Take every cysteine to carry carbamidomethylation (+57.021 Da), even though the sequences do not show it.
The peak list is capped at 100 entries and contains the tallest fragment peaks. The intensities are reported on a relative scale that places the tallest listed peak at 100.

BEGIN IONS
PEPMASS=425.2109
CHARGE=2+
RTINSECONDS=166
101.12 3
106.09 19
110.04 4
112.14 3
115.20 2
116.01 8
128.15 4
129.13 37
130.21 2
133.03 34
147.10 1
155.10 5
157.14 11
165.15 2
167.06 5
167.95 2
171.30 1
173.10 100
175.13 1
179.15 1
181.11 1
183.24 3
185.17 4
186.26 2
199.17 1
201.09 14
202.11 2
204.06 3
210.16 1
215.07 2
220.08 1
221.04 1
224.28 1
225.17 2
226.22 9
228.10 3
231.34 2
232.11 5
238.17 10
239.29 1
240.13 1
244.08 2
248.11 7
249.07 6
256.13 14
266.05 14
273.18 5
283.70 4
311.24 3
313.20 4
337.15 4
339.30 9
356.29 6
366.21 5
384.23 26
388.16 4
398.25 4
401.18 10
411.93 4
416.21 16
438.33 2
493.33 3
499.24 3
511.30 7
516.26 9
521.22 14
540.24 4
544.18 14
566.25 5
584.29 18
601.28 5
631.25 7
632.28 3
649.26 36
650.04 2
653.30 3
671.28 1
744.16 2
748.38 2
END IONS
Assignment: TVKPSACS
Assignment confidence: 0.98
Elemental formula: C34H60N10O13S | Calculated monoisotopic mass: 848.4062 Da | Explained intensity: 42% | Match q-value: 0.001 | Observed mass: 848.407 Da
What each peak is:
106.09	y1
173.10	a2
201.09	b2
266.05	y2
311.24	b3-H2O
337.15	y3
398.25	a4
416.21	prec-H2O 2+
521.22	y5
566.25	b6-H2O
584.29	b6
631.25	y6-H2O
649.26	y6

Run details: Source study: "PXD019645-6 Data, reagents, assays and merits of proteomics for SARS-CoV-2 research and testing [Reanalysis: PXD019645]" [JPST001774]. Digestion was done with trypsin. Mass spectrometer used: Orbitrap Fusion Lumos. Fragment masses are of low resolution, good to about 0.5 m/z.